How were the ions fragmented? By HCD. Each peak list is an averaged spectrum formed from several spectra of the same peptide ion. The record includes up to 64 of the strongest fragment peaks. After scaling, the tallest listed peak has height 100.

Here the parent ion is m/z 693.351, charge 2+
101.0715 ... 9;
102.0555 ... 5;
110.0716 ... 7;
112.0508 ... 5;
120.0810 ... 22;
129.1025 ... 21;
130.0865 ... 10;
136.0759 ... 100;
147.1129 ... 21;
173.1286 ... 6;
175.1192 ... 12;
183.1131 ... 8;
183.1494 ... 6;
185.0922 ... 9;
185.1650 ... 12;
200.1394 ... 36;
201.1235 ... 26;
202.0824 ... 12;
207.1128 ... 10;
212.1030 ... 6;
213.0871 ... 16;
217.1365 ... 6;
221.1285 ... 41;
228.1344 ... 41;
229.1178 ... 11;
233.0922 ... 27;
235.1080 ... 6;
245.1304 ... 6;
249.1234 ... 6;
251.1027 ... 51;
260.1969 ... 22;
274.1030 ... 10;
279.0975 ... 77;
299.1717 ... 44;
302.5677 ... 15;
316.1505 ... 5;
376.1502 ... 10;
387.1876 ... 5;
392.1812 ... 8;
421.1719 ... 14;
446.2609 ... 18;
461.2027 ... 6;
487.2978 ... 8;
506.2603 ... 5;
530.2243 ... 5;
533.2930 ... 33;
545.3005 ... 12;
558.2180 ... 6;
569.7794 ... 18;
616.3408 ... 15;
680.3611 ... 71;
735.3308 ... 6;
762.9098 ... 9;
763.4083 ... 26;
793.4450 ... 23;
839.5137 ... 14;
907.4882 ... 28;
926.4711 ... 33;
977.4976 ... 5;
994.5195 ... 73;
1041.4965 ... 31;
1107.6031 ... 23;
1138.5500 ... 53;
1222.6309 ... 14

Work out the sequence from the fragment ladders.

The precursor ion (m/z 693.351, charge 2+) has a neutral mass of 1384.687 Da.

y series (read from the C-terminus; start 19.018, water plus a proton):
y1 147.1129: +128.0951 = K
y2 260.1969: +113.0840 = L/I
y? 446.2609: +186.0640 = a gap, perhaps W, or A + D, or E + G
y? 533.2930: +87.0321 = S
y? 680.3611: +147.0681 = F
y? 793.4450: +113.0839 = L/I
y? 907.4882: +114.0432 = N
y? 994.5195: +87.0313 = S
y? 1107.6031: +113.0836 = L/I
y? 1222.6309: +115.0278 = D
Step from the final y ion to the whole peptide (MH+): 163.06 = Y

b ladder from the N-terminus, baseline proton = 1.007:
b2 279.0975: +278.0902 = a gap, perhaps D + Y, or F + M, or M + M(+15.99)
b3 392.1812: +113.0837 = L/I

That gives YDLSNLFS[186.0640 Da]LK; these steps do not settle the rest. I and L are not distinguished.

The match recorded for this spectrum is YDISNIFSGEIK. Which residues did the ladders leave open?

186.0640 = GE (calculated 186.064)
The whole peptide comes to 1384.687 Da, against 1384.687 measured.

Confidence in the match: 0.99
Peak annotations:
147.1129	y1
260.1969	y2
446.2609	y4
533.2930	y5
680.3611	y6
793.4450	y7
907.4882	y8
994.5195	y9
1107.6031	y10
1222.6309	y11
279.0975	b2
392.1812	b3
129.1025	y1-18
130.0865	y1-17
977.4976	y9-17
545.3005	y10-18^2
461.2027	b4-18
251.1027	a2
173.1286	internal IS-28
183.1131	internal IS-18
200.1394	internal NI-28
201.1235	internal IS
202.0824	internal SN
207.1128	internal FS-28
228.1344	internal NI
229.1178	internal DI
235.1080	internal FS
274.1030	internal SGE
316.1505	internal DIS
387.1876	internal SGEI
421.1719	internal FSGE
102.0555	immonium E
120.0810	immonium F
136.0759	immonium Y